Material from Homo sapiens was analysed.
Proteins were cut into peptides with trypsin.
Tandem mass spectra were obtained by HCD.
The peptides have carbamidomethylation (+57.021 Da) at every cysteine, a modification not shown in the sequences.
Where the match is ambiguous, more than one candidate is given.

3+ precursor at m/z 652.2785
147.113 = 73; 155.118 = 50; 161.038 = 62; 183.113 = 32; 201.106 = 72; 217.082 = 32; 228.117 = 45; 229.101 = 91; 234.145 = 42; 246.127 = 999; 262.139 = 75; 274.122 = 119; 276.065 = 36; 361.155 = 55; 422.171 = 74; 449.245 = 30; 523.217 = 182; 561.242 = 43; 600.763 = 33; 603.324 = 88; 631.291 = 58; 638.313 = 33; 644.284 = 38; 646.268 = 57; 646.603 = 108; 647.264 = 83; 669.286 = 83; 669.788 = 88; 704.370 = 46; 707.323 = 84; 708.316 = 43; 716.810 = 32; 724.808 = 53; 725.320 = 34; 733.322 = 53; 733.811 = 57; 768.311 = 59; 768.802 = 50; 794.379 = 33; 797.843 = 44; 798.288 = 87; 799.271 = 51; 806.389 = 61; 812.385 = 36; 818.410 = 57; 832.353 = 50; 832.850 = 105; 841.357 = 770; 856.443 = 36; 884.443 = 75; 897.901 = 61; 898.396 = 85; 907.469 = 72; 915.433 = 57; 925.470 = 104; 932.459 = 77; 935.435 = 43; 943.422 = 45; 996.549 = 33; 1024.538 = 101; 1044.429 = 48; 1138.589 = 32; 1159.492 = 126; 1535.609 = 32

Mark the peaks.
246.13 (a2), 841.36 (y13(2+)), 523.22 (y4), 274.12 (b2), 646.60 (parent-17(3+)), 832.85 (y13-17(2+)), 669.79 (y10(2+)+i), 798.29 (y6), 898.40 (y14(2+)+i), 669.29 (y10(2+)), 262.14 (y2), 422.17 (y3), 147.11 (y1), 897.90 (y14(2+)), 646.27 (parent-18(3+)), 361.16 (b3), 724.81 (y11-17(2+)), 733.32 (y11(2+)), 832.35 (y13-18(2+)), 1044.43 (y8), 797.84 (y12(2+)), 561.24 (y13(3+)), 276.07 (int. CD), 600.76 (y9(2+)), 716.81 (b11(2+)), 217.08 (int. SE)

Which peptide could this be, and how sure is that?
CISEQHRFVCDTCDK 0.99